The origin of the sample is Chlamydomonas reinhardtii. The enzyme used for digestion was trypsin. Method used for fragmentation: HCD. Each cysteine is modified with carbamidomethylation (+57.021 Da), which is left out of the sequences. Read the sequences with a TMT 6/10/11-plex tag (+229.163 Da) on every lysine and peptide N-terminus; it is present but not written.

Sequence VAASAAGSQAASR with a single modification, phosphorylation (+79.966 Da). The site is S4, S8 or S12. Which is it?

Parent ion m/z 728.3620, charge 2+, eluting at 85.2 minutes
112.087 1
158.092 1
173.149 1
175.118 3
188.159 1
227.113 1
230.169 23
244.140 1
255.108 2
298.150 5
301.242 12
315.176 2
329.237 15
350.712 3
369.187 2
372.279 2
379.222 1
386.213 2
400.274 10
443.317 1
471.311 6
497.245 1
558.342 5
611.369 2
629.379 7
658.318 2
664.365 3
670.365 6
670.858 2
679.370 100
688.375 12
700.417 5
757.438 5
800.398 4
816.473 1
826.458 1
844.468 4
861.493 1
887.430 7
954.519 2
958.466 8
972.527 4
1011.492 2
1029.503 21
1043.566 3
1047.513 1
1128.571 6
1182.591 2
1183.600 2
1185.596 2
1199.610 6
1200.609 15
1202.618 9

So it is S12: VAASAAGSQAAS(ph)R. b8 at 844.468, b9 at 972.527 and b10 at 1043.566 can be explained by S12 but not by S8. Putting the modification on S12 matches b4 at 558.342, b5 at 629.379 and b6 at 700.417; putting it on S4 does not.

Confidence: confident, 99%
Peak labels: 112.087 = imm. R-NH3 | 158.092 = y1-NH3 | 175.118 = y1 | 230.169 = cleaved tag | 244.140 = y2-H3PO4 | 301.242 = a1 | 315.176 = y3-H3PO4 | 329.237 = b1 | 372.279 = a2 | 386.213 = y4-H3PO4 | 400.274 = b2 | 443.317 = a3 | 471.311 = b3 | 558.342 = b4 | 611.369 = b5-H2O | 629.379 = b5 | 658.318 = y7-H3PO4 | 679.370 = parent-H3PO4++ | 700.417 = b6 | 757.438 = b7 | 800.398 = y9-H3PO4 | 816.473 = a8 | 826.458 = b8-H2O | 844.468 = b8 | 887.430 = y10-H3PO4 | 954.519 = b9-H2O | 958.466 = y11-H3PO4 | 972.527 = b9 | 1029.503 = y12-H3PO4 | 1043.566 = b10